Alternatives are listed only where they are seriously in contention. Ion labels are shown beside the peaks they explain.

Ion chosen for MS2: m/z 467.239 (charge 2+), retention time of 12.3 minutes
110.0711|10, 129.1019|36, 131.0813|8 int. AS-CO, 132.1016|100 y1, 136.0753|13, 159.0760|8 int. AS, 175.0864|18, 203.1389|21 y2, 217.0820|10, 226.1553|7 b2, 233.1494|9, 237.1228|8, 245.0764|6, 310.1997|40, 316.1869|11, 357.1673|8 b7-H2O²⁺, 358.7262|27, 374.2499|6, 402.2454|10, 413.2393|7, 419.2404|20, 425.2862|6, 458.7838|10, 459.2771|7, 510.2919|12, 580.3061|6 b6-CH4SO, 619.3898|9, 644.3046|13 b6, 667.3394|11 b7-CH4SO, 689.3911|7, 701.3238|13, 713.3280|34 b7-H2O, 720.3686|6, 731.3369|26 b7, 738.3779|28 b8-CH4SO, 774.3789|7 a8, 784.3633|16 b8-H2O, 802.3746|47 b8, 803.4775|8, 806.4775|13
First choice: KPM(+15.99)EAASAI (confidence 99%)
Elemental formula: C39H68N10O14S | Intensity explained: 51% | Protein: Guanine nucleotide-binding protein-like 3 (GNL3, Q9BVP2) | Protein positions: 332-340 | Organism: Homo sapiens | Neutral mass: 932.463 Da | Order taken from the database: K1-P2, M3-A6
Apparently also in the isolation window: KPKAPPPSL (2+), giving 316.19 (y3); 413.24 (y4); 425.29 (b4); 510.29 (y5); 619.39 (b6); 803.48 (b8); 806.48 (y8)

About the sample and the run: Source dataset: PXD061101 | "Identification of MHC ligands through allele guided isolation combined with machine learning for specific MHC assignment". Sample: Homo sapiens. The study tests how the acetonitrile concentration used to elute MHC class I ligands from C18 cartridges changes which ligands are recovered, including modified peptides and allele-specific ligands. Immunoprecipitated MHC eluates from one cell line lysate were split and eluted with 5%, 20%, 35%, 50% acetonitrile or a sequential mix. The data also support a new MHC class I ligand prediction algorithm. The sample: strain: LP-1; material: cell line MHC class I immunopeptides; extract: 50% acetonitrile C18 elution. No digest: the peptides were measured without adding a protease. The instrument in this experiment was Q Exactive; ions were fragmented by HCD.